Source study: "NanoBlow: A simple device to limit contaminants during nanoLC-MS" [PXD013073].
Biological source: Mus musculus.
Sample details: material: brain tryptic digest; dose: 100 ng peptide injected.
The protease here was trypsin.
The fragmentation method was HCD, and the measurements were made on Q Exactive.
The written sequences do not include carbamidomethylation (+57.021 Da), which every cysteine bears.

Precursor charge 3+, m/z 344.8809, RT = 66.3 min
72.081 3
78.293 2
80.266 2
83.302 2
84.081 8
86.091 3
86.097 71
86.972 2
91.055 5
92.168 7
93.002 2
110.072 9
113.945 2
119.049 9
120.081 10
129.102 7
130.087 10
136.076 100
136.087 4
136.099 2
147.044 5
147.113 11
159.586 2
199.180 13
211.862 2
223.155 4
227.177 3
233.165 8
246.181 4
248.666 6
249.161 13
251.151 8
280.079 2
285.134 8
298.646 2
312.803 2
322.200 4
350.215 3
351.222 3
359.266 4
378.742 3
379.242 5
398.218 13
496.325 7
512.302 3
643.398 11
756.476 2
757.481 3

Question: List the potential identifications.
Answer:
1) YLLFHLVK (99%)

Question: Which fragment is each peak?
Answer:
72.081	immonium V
84.081	immonium K-NH3
86.097	immonium L/I
110.072	immonium H
120.081	immonium F
129.102	y1-H2O
130.087	y1-NH3
136.076	immonium Y
147.113	y1
199.180	int LL-CO
223.155	int HL-CO
227.177	int LL
246.181	y2
248.666	y4++
249.161	a2
251.151	int HL
285.134	int FH
322.200	y5++
359.266	y3
378.742	y6++
398.218	int LFH
496.325	y4
643.398	y5
756.476	y6